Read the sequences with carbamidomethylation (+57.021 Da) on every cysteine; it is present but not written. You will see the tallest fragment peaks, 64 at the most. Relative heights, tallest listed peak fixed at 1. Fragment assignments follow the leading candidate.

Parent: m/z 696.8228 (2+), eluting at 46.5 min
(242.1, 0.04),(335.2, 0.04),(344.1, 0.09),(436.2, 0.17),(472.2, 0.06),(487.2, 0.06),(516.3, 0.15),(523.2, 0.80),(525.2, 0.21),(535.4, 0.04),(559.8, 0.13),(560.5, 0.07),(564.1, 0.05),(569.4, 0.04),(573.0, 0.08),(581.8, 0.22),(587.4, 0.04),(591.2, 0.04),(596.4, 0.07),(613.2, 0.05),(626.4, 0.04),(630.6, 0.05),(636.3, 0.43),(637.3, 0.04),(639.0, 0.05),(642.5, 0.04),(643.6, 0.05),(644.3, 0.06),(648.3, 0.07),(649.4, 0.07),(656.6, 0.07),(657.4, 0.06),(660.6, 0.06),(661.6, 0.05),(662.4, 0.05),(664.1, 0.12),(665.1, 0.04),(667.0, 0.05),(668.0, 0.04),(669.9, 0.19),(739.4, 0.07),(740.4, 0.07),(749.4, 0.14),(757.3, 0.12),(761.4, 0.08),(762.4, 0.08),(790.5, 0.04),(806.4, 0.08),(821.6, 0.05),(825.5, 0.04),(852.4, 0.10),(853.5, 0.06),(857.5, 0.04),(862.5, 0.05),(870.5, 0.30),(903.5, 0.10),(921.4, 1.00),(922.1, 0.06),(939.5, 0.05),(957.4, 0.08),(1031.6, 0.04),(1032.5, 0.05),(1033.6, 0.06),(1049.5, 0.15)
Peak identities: 335.2 y2 +CR; 436.2 y3 +T; 523.2 y4 +S; 636.3 y5 +L; 749.4 y6 +L; 806.4 y7 +G; 921.4 y8 +N[+0.9840]; 1049.5 y9 +Q; 525.2 y9++; 581.8 y10++ +L; 344.1 b3 +DDL; 472.2 b4 +Q; 644.3 b6 +N[+0.9840]G; 757.3 b7 +L; 870.5 b8 +L; 957.4 b9 +S; 903.5 y8-H2O; 1032.5 y9-NH3; 516.3 y9-H2O++; 573.0 y10-H2O++; 852.4 b8-H2O; 939.5 b9-H2O; 637.3 y5 iso1
Top candidate: DDLQN[+0.9840]GLLSTCR, probability 99%
Mods: deamidation on N5
Formula: C55H93N17O23S
Intensity explained: 65%
Bonds covered: 9 of 11
Neutral mass: 1391.631 Da
Residues the ladder does not order: C11-R12

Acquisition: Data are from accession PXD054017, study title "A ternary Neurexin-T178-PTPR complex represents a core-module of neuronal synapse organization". The study covers Mus musculus and Rattus norvegicus. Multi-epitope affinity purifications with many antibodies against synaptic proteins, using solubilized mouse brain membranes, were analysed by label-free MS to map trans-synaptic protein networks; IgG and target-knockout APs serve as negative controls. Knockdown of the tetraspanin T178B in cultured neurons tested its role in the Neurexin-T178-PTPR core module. Recorded for this sample: material: brain membrane fraction; treatment: affinity purification with anti-NRX1A; method: Orbitrap Elite, CID top10. The peptides come from proteins digested with trypsin. Fragmentation by CID. MS2 resolution: low (0.5 m/z tolerance).